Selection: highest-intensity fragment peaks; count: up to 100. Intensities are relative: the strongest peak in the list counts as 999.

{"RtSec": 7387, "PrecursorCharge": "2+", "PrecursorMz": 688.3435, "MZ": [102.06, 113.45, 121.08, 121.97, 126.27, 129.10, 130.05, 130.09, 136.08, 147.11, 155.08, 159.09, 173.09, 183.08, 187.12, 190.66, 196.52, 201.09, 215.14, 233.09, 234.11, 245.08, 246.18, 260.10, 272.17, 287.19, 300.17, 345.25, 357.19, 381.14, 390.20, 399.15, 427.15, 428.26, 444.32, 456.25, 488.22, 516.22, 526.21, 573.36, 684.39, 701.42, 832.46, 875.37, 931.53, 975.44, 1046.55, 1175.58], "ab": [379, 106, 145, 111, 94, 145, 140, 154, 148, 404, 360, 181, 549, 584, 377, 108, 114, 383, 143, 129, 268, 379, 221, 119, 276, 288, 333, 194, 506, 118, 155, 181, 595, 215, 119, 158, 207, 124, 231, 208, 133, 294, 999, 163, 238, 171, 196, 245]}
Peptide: EAEDVMQEVVVK - confident
Modified residues: none; Molecular formula: C58H98N14O22S; Theoretical neutral mass: 1374.6701 Da; Precursor mass error: +1.7 ppm; Share of listed intensity explained: 58%; Bonds covered: 10 of 11; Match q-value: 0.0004; Observed mass: 1374.672 Da
Annotated peaks: 102.06 a(1), 129.10 y(1)-H2O, 130.09 y(1)-NH3, 147.11 y(1), 173.09 a(2), 183.08 b(2)-H2O, 201.09 b(2), 245.08 int. ED, 246.18 y(2), 260.10 int. MQ, 345.25 y(3), 427.15 b(4)-H2O, 444.32 y(4), 488.22 int. VMQE, 526.21 b(5)-H2O, 573.36 y(5), 684.39 y(6)-NH3, 701.42 y(6), 832.46 y(7), 931.53 y(8), 1046.55 y(9), 1175.58 y(10)

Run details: Species: Physcomitrium patens. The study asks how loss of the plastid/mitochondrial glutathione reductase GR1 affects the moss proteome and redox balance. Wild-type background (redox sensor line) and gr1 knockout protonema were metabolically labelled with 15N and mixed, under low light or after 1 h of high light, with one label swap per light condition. The enzyme used for digestion was trypsin. Note that the data were acquired on Q Exactive with HCD fragmentation.